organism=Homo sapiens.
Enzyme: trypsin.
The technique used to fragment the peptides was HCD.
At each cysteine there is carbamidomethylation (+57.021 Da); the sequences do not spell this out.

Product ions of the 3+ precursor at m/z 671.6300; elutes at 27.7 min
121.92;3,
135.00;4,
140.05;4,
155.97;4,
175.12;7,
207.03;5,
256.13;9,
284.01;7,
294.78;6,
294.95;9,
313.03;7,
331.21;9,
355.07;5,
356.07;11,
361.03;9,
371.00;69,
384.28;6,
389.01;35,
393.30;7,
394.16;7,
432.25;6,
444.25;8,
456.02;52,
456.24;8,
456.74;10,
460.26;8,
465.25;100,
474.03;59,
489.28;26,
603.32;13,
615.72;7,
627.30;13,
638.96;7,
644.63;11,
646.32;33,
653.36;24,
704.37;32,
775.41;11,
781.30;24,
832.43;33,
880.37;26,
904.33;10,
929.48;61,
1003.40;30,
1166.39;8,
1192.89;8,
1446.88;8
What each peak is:
175.12 → y1+ +R
432.25 → y4+ +SLG
489.28 → y5+ +G
603.32 → y6+ +N
704.37 → y7+ +T
775.41 → y8+ +A
832.43 → y9+ +G
929.48 → y10+ +P
465.25 → y10++
456.24 → y10-H2O++
Match: M[+15.9949]SQSGAVSCCPGATNGSLGR, 90%
Mods: oxidation on M1
Calculated mass: 2011.8510 Da
Error: +8.5 ppm
Intensity explained: 35%
Backbone bonds with an ion: 8 of 19
Protein: Epidermal growth factor receptor kinase substrate 8-like protein 2 (EPS8L2, Q9H6S3)
Organism: Homo sapiens